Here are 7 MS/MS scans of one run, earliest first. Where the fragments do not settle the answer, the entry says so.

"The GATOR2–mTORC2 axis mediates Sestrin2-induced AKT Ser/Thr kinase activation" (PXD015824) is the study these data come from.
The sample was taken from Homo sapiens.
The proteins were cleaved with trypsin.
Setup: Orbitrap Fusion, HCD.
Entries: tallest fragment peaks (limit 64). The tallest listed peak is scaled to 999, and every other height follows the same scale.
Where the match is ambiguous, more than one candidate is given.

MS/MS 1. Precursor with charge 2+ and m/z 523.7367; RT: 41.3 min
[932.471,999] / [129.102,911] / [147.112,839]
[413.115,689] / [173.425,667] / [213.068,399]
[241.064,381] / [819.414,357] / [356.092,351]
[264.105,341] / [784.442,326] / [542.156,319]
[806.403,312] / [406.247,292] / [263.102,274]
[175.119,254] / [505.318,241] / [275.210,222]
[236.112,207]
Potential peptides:
1. C(+39.99)PDGEVMKK [favoured]
Precursor neutral mass: 1045.459 Da
Explained peaks:
[932.471,999] <?> / [129.102,911] <y1-H2O> / [147.112,839] <y1>
[413.115,689] <b4> / [173.425,667] <?> / [213.068,399] <a2>
[241.064,381] <b2> / [819.414,357] <?> / [356.092,351] <b3>
[264.105,341] <?> / [784.442,326] <?> / [542.156,319] <b5>
[806.403,312] <y7> / [406.247,292] <y3> / [263.102,274] <?>
[175.119,254] <?> / [505.318,241] <y4> / [275.210,222] <y2>
[236.112,207] <?>

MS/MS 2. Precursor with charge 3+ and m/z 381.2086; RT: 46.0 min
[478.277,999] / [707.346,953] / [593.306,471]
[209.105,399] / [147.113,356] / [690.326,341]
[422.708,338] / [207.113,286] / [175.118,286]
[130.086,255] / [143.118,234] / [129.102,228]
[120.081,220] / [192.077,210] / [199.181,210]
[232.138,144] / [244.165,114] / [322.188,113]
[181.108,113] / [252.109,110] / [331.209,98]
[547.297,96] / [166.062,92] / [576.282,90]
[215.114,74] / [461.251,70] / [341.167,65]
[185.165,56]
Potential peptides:
1. ILAHNN(+0.98)FVGR [secure]
Precursor neutral mass: 1140.604 Da
Order not fixed by the main ion series: I1-A3
Explained peaks:
[478.277,999] <y4> / [707.346,953] <y6> / [593.306,471] <y5>
[209.105,399] <int AH> / [147.113,356] <?> / [690.326,341] <y6-NH3>
[422.708,338] <y7 2+> / [207.113,286] <?> / [175.118,286] <y1>
[130.086,255] <?> / [143.118,234] <?> / [129.102,228] <?>
[120.081,220] <imm(F)> / [192.077,210] <?> / [199.181,210] <a2>
[232.138,144] <y2> / [244.165,114] <?> / [322.188,113] <int LAH>
[181.108,113] <int AH-CO> / [252.109,110] <int HN> / [331.209,98] <y3>
[547.297,96] <?> / [166.062,92] <?> / [576.282,90] <y5-NH3>
[215.114,74] <y2-NH3> / [461.251,70] <y4-NH3> / [341.167,65] <?>
[185.165,56] <?>

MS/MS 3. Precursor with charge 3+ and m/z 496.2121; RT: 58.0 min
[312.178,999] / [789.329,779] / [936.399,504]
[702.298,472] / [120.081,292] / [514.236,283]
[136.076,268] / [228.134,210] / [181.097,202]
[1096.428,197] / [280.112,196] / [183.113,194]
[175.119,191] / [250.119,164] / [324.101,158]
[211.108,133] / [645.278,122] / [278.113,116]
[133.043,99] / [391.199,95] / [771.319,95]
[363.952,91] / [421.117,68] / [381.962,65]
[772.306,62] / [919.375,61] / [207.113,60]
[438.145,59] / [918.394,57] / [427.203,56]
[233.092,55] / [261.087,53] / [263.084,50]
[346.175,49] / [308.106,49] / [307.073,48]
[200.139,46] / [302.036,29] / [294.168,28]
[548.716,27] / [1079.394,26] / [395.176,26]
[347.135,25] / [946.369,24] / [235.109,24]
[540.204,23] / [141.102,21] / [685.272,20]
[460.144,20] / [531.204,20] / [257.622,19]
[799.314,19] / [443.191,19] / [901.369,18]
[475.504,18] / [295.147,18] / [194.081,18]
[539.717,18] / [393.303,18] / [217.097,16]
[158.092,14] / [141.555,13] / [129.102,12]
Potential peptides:
1. LNYC(+57.02)FSGMSDHR [secure]
Precursor neutral mass: 1485.614 Da
Order not fixed by the main ion series: L1-N2
Explained peaks:
[312.178,999] <y2> / [789.329,779] <y7> / [936.399,504] <y8>
[702.298,472] <y6> / [120.081,292] <imm(F)> / [514.236,283] <y4>
[136.076,268] <imm(Y)> / [228.134,210] <b2> / [181.097,202] <?>
[1096.428,197] <y9> / [280.112,196] <int C(+57.02)F-CO> / [183.113,194] <?>
[175.119,191] <y1> / [250.119,164] <int NY-CO> / [324.101,158] <int YC(+57.02)>
[211.108,133] <b2-NH3> / [645.278,122] <y5> / [278.113,116] <int NY>
[133.043,99] <imm(C(cam))> / [391.199,95] <b3> / [771.319,95] <y7-H2O>
[363.952,91] <?> / [421.117,68] <?> / [381.962,65] <?>
[772.306,62] <y7-NH3> / [919.375,61] <y8-NH3> / [207.113,60] <int FS-CO>
[438.145,59] <int NYC(+57.02)> / [918.394,57] <y8-H2O> / [427.203,56] <y3>
[233.092,55] <?> / [261.087,53] <?> / [263.084,50] <?>
[346.175,49] <?> / [308.106,49] <int C(+57.02)F> / [307.073,48] <?>
[200.139,46] <a2> / [302.036,29] <?> / [294.168,28] <y2-H2O>
[548.716,27] <y9 2+> / [1079.394,26] <y9-NH3> / [395.176,26] <?>
[347.135,25] <?> / [946.369,24] <?> / [235.109,24] <int FS>
[540.204,23] <y9-NH3 2+> / [141.102,21] <?> / [685.272,20] <y6-NH3>
[460.144,20] <?> / [531.204,20] <?> / [257.622,19] <y4 2+>
[799.314,19] <?> / [443.191,19] <?> / [901.369,18] <?>
[475.504,18] <?> / [295.147,18] <y2-NH3> / [194.081,18] <?>
[539.717,18] <y9-H2O 2+> / [393.303,18] <?> / [217.097,16] <int FS-H2O>
[158.092,14] <y1-NH3> / [141.555,13] <?> / [129.102,12] <?>

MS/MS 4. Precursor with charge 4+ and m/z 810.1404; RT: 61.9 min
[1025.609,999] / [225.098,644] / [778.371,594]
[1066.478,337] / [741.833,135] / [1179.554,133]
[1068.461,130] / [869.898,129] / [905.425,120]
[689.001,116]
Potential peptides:
1. SHTITRPLESDEDEKAFTISSNPYENQK via the M+1 peak [uncertain]
Precursor neutral mass: 3236.532 Da (M+1 peak)
Explained peaks:
[1025.609,999] <?> / [225.098,644] <b2> / [778.371,594] <y6>
[1066.478,337] <y9> / [741.833,135] <?> / [1179.554,133] <y10>
[1068.461,130] <?> / [869.898,129] <?> / [905.425,120] <b16 2+>
[689.001,116] <?>

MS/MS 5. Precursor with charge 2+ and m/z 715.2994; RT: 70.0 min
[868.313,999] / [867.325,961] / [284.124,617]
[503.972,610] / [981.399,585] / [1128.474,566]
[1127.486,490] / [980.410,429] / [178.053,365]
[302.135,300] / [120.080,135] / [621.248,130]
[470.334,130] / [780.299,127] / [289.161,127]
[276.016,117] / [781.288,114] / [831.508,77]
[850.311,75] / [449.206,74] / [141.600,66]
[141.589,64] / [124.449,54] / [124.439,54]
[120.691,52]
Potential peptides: unknown
Precursor neutral mass: 1428.584 Da

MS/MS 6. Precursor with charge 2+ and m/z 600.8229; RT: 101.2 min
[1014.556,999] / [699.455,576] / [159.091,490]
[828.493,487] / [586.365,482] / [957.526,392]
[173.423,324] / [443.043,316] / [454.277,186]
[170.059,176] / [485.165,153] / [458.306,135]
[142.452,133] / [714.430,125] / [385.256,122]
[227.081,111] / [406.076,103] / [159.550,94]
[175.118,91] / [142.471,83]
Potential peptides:
1. WGEELQAVLR [secure]
Precursor neutral mass: 1199.631 Da
Order not fixed by the main ion series: A7-L9
Explained peaks:
[1014.556,999] <y9> / [699.455,576] <y6> / [159.091,490] <imm(W)>
[828.493,487] <y7> / [586.365,482] <y5> / [957.526,392] <y8>
[173.423,324] <?> / [443.043,316] <?> / [454.277,186] <?>
[170.059,176] <?> / [485.165,153] <?> / [458.306,135] <y4>
[142.452,133] <?> / [714.430,125] <?> / [385.256,122] <?>
[227.081,111] <?> / [406.076,103] <?> / [159.550,94] <?>
[175.118,91] <y1> / [142.471,83] <?>

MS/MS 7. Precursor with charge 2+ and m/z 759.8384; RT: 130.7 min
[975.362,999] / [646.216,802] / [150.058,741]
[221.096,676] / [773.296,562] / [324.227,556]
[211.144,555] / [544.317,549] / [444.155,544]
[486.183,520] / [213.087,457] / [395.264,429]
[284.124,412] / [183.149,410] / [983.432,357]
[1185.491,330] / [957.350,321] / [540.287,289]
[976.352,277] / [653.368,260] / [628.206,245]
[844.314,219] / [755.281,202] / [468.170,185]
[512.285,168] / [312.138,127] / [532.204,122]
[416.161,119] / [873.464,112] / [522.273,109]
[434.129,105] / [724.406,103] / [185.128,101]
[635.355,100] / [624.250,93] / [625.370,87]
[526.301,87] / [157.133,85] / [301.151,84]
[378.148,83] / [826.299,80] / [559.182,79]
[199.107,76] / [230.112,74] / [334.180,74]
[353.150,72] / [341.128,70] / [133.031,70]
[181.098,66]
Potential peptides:
1. SDPDAC(+57.02)PTMPLLAM [secure]
Precursor neutral mass: 1517.662 Da
Order not fixed by the main ion series: S1-A5, P7-T8, P10-L11
Explained peaks:
[975.362,999] <b9> / [646.216,802] <b6> / [150.058,741] <y1>
[221.096,676] <y2> / [773.296,562] <?> / [324.227,556] <int PLL>
[211.144,555] <int PL> / [544.317,549] <y5> / [444.155,544] <int PDAC(+57.02)>
[486.183,520] <b5> / [213.087,457] <int DP> / [395.264,429] <int PLLA>
[284.124,412] <int PDA> / [183.149,410] <int PL-CO> / [983.432,357] <?>
[1185.491,330] <b11> / [957.350,321] <b9-H2O> / [540.287,289] <int PTMPL>
[976.352,277] <?> / [653.368,260] <int PTMPLL> / [628.206,245] <b6-H2O>
[844.314,219] <b8> / [755.281,202] <?> / [468.170,185] <b5-H2O>
[512.285,168] <?> / [312.138,127] <?> / [532.204,122] <?>
[416.161,119] <?> / [873.464,112] <y8> / [522.273,109] <?>
[434.129,105] <?> / [724.406,103] <?> / [185.128,101] <int LA>
[635.355,100] <?> / [624.250,93] <?> / [625.370,87] <?>
[526.301,87] <?> / [157.133,85] <int LA-CO> / [301.151,84] <?>
[378.148,83] <?> / [826.299,80] <b8-H2O> / [559.182,79] <?>
[199.107,76] <int PT> / [230.112,74] <?> / [334.180,74] <y3>
[353.150,72] <?> / [341.128,70] <?> / [133.031,70] <?>
[181.098,66] <int PT-H2O>